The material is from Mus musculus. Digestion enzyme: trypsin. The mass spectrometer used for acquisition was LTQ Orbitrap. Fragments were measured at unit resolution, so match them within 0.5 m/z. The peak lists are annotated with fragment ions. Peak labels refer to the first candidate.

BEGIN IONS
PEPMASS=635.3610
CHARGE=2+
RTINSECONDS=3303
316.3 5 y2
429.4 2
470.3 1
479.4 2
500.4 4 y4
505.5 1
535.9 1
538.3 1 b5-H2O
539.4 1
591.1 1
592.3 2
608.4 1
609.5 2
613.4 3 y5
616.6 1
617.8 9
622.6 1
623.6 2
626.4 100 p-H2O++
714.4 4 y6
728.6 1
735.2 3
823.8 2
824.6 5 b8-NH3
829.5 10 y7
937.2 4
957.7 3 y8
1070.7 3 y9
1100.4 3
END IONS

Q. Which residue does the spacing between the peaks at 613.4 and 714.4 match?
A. Gap 101.0: threonine (T), residue mass 101.0.

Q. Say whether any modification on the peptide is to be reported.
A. Yes, report a heavy SILAC label on K11.

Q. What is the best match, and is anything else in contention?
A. QALQDTLALYK(+6.02) (confident, 99%)

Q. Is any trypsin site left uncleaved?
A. No missed cleavages.

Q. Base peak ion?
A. Ion p-H2O++ is the peak at m/z 626.4: the whole peptide after loss of water.

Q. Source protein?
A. Spectrin beta chain, non-erythrocytic 1 (Sptbn1, Q62261), residues 843 to 853.

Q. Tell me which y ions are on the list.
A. y2, y4, y5, y6, y7, y8 and y9.